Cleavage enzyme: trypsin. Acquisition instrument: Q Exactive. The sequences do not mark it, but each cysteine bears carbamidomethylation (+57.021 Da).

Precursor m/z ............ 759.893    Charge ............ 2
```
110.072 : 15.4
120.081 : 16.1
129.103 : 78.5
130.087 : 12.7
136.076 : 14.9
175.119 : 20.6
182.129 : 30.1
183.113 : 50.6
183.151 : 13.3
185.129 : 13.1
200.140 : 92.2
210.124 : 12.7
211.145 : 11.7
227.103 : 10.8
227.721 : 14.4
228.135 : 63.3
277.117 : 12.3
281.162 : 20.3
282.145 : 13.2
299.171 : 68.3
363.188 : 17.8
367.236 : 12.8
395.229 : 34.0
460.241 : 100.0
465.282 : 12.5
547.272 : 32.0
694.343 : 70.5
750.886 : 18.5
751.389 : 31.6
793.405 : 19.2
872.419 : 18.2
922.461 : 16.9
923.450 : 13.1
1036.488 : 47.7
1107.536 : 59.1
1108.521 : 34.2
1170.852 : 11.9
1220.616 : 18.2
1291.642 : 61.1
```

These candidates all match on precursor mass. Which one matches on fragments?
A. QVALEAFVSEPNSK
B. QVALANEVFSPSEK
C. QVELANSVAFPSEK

B, QVALANEVFSPSEK. Tally of matched b and y ions: 5 for A, 12 for B and 4 for C.

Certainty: 0.99
What each peak is:
120.081 → F immonium
129.103 → y1-18
130.087 → y1-17
185.129 → AL internal
200.140 → a2
210.124 → b2-18
228.135 → b2
281.162 → b3-18
282.145 → b3-17
299.171 → b3
363.188 → y3
395.229 → b4-17
460.241 → y4
465.282 → b5-18
547.272 → y5
694.343 → y6
750.886 → p-18^2
751.389 → p-17^2
793.405 → y7
922.461 → y8
1036.488 → y9
1107.536 → y10
1220.616 → y11
1291.642 → y12